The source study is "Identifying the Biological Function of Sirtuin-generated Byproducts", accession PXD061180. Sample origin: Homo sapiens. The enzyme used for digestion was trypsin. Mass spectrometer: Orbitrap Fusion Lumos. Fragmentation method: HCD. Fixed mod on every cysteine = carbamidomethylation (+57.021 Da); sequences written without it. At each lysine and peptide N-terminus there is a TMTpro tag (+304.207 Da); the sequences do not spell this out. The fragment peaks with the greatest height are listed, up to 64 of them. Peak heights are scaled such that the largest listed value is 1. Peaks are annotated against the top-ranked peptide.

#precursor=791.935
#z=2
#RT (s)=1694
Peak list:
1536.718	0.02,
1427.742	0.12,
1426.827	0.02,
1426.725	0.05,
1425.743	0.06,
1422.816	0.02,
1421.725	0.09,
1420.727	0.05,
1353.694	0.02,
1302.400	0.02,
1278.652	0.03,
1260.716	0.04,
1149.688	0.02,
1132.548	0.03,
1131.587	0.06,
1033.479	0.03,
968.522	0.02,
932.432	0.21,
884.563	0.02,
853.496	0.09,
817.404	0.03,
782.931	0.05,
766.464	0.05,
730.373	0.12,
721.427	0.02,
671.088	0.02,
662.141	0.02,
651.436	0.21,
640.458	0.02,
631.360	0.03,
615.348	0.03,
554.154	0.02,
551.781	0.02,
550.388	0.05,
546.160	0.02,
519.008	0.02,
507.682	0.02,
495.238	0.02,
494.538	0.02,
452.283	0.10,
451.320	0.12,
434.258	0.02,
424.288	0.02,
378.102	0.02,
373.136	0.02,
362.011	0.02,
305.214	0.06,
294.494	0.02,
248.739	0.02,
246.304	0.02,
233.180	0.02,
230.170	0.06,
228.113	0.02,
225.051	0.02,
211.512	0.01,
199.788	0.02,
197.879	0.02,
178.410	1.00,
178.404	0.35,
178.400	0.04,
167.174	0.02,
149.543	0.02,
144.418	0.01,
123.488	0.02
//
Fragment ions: 305.214 [cleaved tag]; 424.288 [a1]; 451.320 [y1]; 452.283 [b1]; 550.388 [y2]; 615.348 [b2]; 651.436 [y3]; 730.373 [b3]; 766.464 [y4]; 782.931 [parent-H2O^2]; 817.404 [b4]; 853.496 [y5]; 932.432 [b5]; 968.522 [y6]; 1033.479 [b6]; 1131.587 [y7]; 1132.548 [b7]
Likeliest peptide: FYDSN(+0.98)TVK
Probability correct: 0.99
Elemental formula: C60[13C]14H113N11[15N]4O22
Calculated mass: 1581.8536 Da
Cleavages seen: 7 of 7
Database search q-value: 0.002
Organism: Homo sapiens
Residues whose order the peaks leave open: none